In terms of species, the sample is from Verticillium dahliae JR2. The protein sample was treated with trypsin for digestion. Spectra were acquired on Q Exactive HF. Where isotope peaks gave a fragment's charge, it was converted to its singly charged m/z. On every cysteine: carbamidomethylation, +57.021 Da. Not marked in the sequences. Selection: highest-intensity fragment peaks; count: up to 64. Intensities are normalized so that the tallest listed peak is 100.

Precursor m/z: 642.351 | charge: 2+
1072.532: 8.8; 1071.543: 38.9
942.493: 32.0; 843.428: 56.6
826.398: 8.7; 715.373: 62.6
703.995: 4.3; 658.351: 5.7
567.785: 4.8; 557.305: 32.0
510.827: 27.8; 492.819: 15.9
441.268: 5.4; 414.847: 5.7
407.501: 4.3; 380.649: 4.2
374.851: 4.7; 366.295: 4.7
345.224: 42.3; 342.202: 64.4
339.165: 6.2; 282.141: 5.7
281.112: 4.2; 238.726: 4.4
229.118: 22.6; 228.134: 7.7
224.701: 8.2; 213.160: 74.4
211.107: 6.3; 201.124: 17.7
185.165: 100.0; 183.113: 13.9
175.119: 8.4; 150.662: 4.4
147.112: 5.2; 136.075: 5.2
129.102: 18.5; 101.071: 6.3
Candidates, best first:
* IVEVQGTPDGIR	very high
Modifications: none | Molecular formula: C55H94N16O19 | Backbone bonds with an ion: 8 of 11 | From protein: K Homology domain-containing protein (BJF96_g4430, A0A2J8E6H0) | Residues: 180-191 | Observed mass: 1282.687 Da
Peak labels:
1072.532: 8.8 (n/a); 1071.543: 38.9 (y10)
942.493: 32.0 (y9); 843.428: 56.6 (y8)
826.398: 8.7 (y8-17); 715.373: 62.6 (y7)
703.995: 4.3 (n/a); 658.351: 5.7 (y6)
567.785: 4.8 (n/a); 557.305: 32.0 (y5)
510.827: 27.8 (n/a); 492.819: 15.9 (n/a)
441.268: 5.4 (b4); 414.847: 5.7 (n/a)
407.501: 4.3 (n/a); 380.649: 4.2 (n/a)
374.851: 4.7 (n/a); 366.295: 4.7 (n/a)
345.224: 42.3 (y3); 342.202: 64.4 (b3)
339.165: 6.2 (n/a); 282.141: 5.7 (n/a)
281.112: 4.2 (n/a); 238.726: 4.4 (n/a)
229.118: 22.6 (int VE); 228.134: 7.7 (int VQ)
224.701: 8.2 (n/a); 213.160: 74.4 (b2)
211.107: 6.3 (int VE-18); 201.124: 17.7 (int VE-28)
185.165: 100.0 (a2); 183.113: 13.9 (n/a)
175.119: 8.4 (y1); 150.662: 4.4 (n/a)
147.112: 5.2 (n/a); 136.075: 5.2 (n/a)
129.102: 18.5 (n/a); 101.071: 6.3 (imm Q)